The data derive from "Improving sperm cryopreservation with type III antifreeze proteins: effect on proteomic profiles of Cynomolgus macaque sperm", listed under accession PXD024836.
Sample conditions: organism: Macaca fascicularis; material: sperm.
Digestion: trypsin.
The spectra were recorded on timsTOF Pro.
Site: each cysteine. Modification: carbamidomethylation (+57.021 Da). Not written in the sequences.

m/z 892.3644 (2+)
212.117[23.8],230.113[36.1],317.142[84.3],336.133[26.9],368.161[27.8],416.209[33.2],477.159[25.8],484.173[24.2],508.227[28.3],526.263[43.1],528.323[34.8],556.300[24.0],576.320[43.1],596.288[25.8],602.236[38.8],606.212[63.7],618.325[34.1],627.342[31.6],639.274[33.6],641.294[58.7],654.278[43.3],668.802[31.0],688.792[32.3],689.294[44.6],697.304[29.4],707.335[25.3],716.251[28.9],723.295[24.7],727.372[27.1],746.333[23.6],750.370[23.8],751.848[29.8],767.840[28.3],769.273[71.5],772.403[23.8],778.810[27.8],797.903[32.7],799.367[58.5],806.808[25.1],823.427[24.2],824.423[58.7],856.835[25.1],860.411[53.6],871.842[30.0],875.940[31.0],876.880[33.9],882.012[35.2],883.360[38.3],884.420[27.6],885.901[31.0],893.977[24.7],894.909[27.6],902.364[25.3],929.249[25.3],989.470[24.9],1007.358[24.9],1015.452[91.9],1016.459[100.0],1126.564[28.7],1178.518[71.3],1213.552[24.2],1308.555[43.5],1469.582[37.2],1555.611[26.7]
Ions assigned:
y2: 230.113
y3: 317.142
y5: 606.212
y6: 769.273
b4: 526.263
b5: 641.294
b7: 902.364
b8: 1015.452
b8^2: 508.227
b9: 1178.518
b10^2: 654.278
p-18^2: 883.360
b8 M+1: 1016.459
Best match: HFIQDTCLYECSPN
Est. probability: 85%
PTMs: only the fixed ones
Formula: C76H110N20O26S2
Calculated mass: 1782.7342 Da
Error: -11.2 ppm
Share of listed intensity explained: 32%
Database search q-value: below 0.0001
Observed mass: 1782.714 Da
Cleavage: one end was not made by the enzyme